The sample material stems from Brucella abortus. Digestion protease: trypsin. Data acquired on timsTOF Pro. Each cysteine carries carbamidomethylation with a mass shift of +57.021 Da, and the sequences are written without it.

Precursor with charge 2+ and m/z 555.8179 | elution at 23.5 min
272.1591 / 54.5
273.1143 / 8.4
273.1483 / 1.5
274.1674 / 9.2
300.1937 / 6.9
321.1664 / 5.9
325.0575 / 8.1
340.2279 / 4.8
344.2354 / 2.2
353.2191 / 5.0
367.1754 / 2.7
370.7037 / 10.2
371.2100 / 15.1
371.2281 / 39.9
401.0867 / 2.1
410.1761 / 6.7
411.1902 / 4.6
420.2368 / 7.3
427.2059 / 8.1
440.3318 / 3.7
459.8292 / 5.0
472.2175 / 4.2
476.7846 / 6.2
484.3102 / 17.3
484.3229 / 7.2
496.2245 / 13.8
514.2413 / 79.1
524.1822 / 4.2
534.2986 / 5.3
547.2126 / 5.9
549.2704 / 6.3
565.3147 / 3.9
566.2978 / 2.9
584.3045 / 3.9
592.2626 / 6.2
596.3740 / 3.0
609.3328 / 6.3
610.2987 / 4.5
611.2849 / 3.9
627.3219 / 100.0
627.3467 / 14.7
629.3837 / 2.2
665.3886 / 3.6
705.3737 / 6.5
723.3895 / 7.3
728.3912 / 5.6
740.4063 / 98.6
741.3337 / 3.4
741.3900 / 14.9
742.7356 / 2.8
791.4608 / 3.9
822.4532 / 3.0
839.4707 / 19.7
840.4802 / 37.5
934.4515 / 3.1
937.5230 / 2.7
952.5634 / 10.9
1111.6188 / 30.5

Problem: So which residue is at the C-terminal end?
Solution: Arginine [R].

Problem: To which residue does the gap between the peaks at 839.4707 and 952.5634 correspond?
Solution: The observed gap, 113.0927, agrees with the residue mass of leucine or isoleucine (L/I), 113.0841.

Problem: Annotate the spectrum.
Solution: 627.3219 [y5], 740.4063 [y6], 514.2413 [y4], 272.1591 [b3], 371.2281 [b4], 839.4707 [y7], 484.3102 [b5], 496.2245 [y4-H2O], 952.5634 [y8], 370.7037 [y6²⁺], 273.1143 [y2-NH3], 427.2059 [y3], 420.2368 [y7²⁺], 723.3895 [y6-NH3], 410.1761 [y3-NH3], 476.7846 [y8²⁺], 353.2191 [b4-H2O], 610.2987 [y5-NH3], 822.4532 [y7-NH3]

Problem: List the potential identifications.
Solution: SAIVLISHDR (0.99)

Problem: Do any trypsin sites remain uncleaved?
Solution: Zero missed sites.

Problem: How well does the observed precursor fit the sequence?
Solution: Error +1.7 ppm vs. calculated m/z 555.8169.

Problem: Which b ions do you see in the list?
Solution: b3, b4 and b5.